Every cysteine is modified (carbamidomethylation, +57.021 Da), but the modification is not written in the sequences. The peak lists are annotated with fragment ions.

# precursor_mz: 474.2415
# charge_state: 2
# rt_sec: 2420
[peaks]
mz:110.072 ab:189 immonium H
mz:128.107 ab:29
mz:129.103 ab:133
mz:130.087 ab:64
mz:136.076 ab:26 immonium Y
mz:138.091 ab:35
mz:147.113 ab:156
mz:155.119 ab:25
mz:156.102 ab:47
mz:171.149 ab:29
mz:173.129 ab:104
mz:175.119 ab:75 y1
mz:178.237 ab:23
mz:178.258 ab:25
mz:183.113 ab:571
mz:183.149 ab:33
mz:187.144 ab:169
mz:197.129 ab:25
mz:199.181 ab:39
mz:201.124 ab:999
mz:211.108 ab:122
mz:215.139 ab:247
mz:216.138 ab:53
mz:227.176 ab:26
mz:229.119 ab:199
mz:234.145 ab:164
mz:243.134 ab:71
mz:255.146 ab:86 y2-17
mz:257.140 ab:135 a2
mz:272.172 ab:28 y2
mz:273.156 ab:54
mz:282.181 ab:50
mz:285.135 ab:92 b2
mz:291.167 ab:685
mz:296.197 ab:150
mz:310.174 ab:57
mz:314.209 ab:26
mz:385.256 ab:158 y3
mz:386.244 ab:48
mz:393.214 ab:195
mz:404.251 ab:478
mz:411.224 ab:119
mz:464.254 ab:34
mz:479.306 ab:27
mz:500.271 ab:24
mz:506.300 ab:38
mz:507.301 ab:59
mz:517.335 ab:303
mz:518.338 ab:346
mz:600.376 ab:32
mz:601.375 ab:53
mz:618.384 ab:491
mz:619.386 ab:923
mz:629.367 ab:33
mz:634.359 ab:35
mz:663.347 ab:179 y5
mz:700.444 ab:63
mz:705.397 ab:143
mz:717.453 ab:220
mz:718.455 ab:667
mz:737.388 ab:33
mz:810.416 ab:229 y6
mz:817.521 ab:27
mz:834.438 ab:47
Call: HFYDLPR (high)
Modifications: none
Formula: C45H62N12O11
Monoisotopic mass: 946.4661 Da
Error: +2.5 ppm
Intensity explained: 12%
Backbone bonds with an ion: 5 of 6
Precursor neutral mass: 946.468 Da
Residues whose order the peaks leave open: Y3-D4
Probably co-isolated: EVVTLIGSK/2 at m/z 473.28, with y1 147.11, b2 229.12, y2 234.15, y3 291.17, y4 404.25, y5 517.34, y6 618.38, y7 717.45

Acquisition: organism=Moorella thermoacetica ATCC 39073. Experimental condition: strain: ATCC 39073. The enzyme used for digestion was trypsin. Data were collected with HCD fragmentation on Orbitrap Fusion Lumos.